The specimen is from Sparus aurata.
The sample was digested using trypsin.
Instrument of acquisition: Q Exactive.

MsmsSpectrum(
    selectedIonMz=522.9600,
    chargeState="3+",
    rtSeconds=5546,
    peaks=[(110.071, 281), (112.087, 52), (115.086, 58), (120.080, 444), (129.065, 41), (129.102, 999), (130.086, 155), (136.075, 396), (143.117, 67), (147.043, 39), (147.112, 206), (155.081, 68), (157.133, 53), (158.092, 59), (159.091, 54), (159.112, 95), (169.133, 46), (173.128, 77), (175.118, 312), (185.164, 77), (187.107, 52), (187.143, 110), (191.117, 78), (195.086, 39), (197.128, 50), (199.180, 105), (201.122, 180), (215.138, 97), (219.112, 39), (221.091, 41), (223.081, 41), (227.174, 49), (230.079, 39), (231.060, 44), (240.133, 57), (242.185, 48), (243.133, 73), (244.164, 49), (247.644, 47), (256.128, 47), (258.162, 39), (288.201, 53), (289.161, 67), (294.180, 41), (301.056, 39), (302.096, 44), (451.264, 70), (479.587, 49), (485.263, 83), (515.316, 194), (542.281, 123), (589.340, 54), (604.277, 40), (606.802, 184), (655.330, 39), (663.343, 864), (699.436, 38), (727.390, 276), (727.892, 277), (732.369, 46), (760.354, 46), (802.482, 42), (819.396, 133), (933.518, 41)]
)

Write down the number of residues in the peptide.
12 residues in total.

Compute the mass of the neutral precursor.
M = (m/z − 1.00728) × 3 = 1565.858 Da.

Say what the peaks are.
immonium R-NH3 (112.087), immonium F (120.080), immonium Y (136.075), y1-NH3 (158.092), b3-H2O^2 (169.133), y1 (175.118), b2 (242.185), y2 (288.201), y3 (451.264), y11^3 (485.263), y8^2 (542.281), y9^2 (606.802), y10^2 (663.343)

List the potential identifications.
IKLEAERFEYLR
ID confidence: 99%
Other contenders: none close